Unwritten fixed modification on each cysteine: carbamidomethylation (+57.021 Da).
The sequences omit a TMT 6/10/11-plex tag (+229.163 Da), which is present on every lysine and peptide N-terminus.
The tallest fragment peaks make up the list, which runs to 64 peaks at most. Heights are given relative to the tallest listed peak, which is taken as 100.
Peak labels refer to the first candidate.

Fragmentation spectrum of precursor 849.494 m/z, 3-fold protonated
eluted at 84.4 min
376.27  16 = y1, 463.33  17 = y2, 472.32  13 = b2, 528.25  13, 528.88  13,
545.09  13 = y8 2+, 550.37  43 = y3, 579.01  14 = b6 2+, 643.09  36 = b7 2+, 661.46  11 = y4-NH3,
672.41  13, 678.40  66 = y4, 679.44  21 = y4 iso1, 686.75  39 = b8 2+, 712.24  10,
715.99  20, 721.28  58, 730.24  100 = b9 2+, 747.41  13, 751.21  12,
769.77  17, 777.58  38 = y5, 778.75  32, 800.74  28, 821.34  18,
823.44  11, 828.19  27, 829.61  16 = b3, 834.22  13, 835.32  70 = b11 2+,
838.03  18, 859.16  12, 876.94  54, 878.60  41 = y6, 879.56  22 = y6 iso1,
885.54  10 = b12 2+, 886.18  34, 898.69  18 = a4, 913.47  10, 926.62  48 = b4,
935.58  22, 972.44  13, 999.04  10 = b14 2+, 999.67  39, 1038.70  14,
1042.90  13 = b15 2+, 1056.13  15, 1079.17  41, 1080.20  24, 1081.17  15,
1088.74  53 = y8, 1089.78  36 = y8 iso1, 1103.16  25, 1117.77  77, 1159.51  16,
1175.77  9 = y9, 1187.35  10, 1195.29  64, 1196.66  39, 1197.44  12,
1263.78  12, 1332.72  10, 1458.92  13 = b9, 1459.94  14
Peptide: LEKPETQSSPITVQSSK (0.99)
Chemical formula: C103[13C]12H195N24[15N]3O36
Calculated monoisotopic mass: 2545.4572 Da
Intensity explained: 47%
Backbone bonds with an ion: 13 of 16
Species: Homo sapiens
Precursor neutral mass: 2545.460 Da
Order taken from the database: L1-E2, E5-T6, P10-I11

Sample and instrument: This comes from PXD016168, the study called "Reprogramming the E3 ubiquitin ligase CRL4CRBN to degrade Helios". The analysed material came from Homo sapiens. Recorded for this sample: run type: fraction series; strain: Jurkat; material: cells; health: T-cell acute lymphoblastic leukemia cell line; time: 4 hours; tmt channels: vehicle (DMSO) x3, ALV1 1 µM, ALV2 1 µM; fraction: 19. Proteins were subjected to digestion with trypsin. MS/MS on Orbitrap Fusion Lumos, fragmentation by CID. Low-resolution MS/MS; allow 0.5 m/z on fragment masses.